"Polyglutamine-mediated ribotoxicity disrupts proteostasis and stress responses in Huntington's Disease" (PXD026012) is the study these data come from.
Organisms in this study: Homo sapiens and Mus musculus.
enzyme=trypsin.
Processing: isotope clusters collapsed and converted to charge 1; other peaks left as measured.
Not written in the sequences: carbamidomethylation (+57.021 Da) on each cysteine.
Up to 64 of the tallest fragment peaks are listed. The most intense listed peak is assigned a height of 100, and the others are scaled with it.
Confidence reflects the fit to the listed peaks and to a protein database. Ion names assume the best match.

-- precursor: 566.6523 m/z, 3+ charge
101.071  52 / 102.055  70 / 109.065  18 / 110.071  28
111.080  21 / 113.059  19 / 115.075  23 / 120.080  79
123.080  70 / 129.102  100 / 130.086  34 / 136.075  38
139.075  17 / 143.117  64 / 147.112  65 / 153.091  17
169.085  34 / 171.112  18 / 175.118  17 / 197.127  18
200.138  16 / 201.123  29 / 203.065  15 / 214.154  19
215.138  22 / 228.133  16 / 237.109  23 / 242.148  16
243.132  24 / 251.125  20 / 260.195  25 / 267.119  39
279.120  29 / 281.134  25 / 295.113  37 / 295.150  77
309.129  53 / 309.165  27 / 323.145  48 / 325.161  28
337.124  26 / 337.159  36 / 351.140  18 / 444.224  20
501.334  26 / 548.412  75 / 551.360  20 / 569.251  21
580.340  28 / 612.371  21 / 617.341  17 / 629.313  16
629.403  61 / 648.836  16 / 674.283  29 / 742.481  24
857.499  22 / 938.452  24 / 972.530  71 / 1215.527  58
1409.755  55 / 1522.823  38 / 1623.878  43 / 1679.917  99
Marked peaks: 147.112 y1 +K; 260.195 y2 +L; 501.334 y4 +QL; 629.403 y5 +Q; 742.481 y6 +I; 857.499 y7 +D; 972.530 y8 +D; 242.148 b2 +QI; 129.102 y1-H2O; 130.086 y1-NH3; 612.371 y5-NH3; 580.340 b5-NH3; 938.452 b8-H2O; 101.071 a1; 214.154 a2; 102.055 immonium E
Putative peptide: QIKQVEDDIQQLLK (confidence 99%)
Mods: none; Molecular formula: C74H128N20O25; Calculated mass: 1696.9359 Da; Mass error: -0.5 ppm; Order not fixed by the main ion series: Q1-I2, K3-E6, Q11-L12